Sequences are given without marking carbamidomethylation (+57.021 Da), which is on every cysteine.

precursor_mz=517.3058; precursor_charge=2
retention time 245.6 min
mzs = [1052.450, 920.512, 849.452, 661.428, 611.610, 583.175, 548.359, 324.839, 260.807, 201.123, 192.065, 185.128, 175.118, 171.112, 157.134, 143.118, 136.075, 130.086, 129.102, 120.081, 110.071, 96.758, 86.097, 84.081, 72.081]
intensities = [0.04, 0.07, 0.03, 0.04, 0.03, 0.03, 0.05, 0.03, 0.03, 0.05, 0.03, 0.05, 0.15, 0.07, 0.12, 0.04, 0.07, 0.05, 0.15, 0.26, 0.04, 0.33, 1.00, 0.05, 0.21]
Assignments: y1 +R 175.118, y4 +FII 548.359, y5 +L 661.428, y8 +GSD 920.512, b2 +LG 171.112, a2 143.118, imm L/I 86.097, imm F 120.081
Best candidate: LGSDLFIIR
Confidence: 99%
Mods: none
Elemental formula: C48H80N12O13
Intensity explained: 55%
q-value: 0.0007
Stretches of unproven order: S3-D4, F6-I8

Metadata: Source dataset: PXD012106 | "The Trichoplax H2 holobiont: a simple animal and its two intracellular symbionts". The sample is from Trichoplax sp. H2. Sample conditions: material: whole animals. Proteolysis: trypsin. Which instrument and fragmentation? Q Exactive and HCD.